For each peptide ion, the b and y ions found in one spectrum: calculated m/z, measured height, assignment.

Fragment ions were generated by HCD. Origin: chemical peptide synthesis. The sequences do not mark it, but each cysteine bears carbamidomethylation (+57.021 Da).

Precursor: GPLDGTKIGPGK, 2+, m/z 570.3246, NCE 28
147.113	6	y1
155.081	77	b2
204.134	3	y2
268.166	32	b3
301.187	15	y3
358.208	36	y4
379.232	4	y8(2+)
383.193	48	b4
436.745	17	y9(2+)
440.214	4	b5
471.293	19	y5
493.287	20	y10(2+)
497.272	2	b11(2+)
541.262	5	b6
541.814	43	y11(2+)
599.388	17	y6
669.357	9	b7
700.435	15	y7
757.457	78	y8
782.441	18	b8
839.462	10	b9
872.484	100	y9
936.515	1	b10
985.568	44	y10
993.536	5	b11

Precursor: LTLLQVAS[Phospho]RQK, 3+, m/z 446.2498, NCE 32
147.113	53	y1
215.139	100	b2
216.140	15	y3(2+)
328.223	15	b3
431.272	7	y3
505.263	13	y8(2+)
561.805	10	y9(2+)
612.329	8	y10(2+)
768.376	9	y6

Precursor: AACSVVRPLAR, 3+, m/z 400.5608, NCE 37
143.081	35	b2
175.119	89	y1
228.650	4	y4(2+)
246.156	8	y2
303.112	4	b3
306.701	11	y5(2+)
356.235	33	y6(2+)
359.240	5	y3
405.769	31	y7(2+)
449.285	100	y8(2+)
456.293	98	y4
529.300	96	y9(2+)
564.819	39	y10(2+)
612.394	1	y5
711.462	2	y6
897.563	1	y8
954.519	2	b9